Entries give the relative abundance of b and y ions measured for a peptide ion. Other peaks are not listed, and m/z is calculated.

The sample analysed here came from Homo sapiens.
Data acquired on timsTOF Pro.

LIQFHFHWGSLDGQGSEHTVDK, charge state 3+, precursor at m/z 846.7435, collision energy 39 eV
[
262.140	32 y2
355.234	59 b3
361.208	71 y3
436.709	24 y8²⁺
462.248	30 b7²⁺
462.256	100 y4
500.738	47 y9²⁺
502.302	14 b4
529.249	43 y10²⁺
555.288	47 b8²⁺
583.798	71 b9²⁺
586.763	47 y11²⁺
599.315	39 y5
627.314	40 b10²⁺
639.361	18 b5
643.305	31 y12²⁺
683.856	50 b11²⁺
686.821	41 y13²⁺
715.331	46 y14²⁺
728.357	21 y6
741.370	88 b12²⁺
769.881	18 b13²⁺
786.430	33 b6
808.371	35 y15²⁺
815.389	45 y7
833.910	40 b14²⁺
862.421	48 b15²⁺
872.411	75 y8
876.900	28 y16²⁺
905.937	17 b16²⁺
923.489	23 b7
950.435	33 y17²⁺
970.458	22 b17²⁺
1000.469	16 y9
1018.964	44 y18²⁺
1038.987	14 b18²⁺
1057.491	23 y10
1089.511	43 b19²⁺
1092.498	50 y19²⁺
1109.568	22 b8
1139.045	29 b20²⁺
1156.528	35 y20²⁺
1166.589	27 b9
1172.518	42 y11
1196.559	26 b21²⁺
1213.070	29 y21²⁺
1253.621	42 b10
1285.602	22 y12
1366.705	29 b11
1372.634	10 y13
1429.655	16 y14
1481.732	24 b12
1538.754	18 b13
]

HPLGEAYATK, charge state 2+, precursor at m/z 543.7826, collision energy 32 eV
[
248.160	66 y2
319.198	57 y3
482.261	48 y4
534.267	28 b5
553.298	29 y5
605.304	30 b6
682.341	63 y6
739.362	67 y7
768.367	13 b7
839.405	64 b8
852.446	100 y8
940.452	31 b9
949.499	41 y9
]

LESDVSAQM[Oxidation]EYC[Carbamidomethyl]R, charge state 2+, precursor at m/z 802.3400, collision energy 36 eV
[
330.166	22 b3
335.150	85 y2
445.193	97 b4
498.213	69 y3
544.261	100 b5
627.255	74 y4
774.291	36 y5
830.389	42 b8
902.349	49 y6
973.387	92 y7
1060.419	72 y8
1274.514	66 y10
1361.546	35 y11
1490.589	33 y12
]

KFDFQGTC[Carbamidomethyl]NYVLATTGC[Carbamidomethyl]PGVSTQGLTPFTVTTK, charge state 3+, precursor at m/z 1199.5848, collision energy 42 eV
[
349.208	63 y3
549.737	53 b9²⁺
680.803	48 b11²⁺
793.445	68 y7
817.443	100 y16²⁺
894.493	51 y8
982.438	66 b17²⁺
1064.599	36 y10
1109.009	69 b20²⁺
1168.612	56 y23²⁺
1267.078	33 b23²⁺
1360.599	53 b11
1473.683	31 b12
]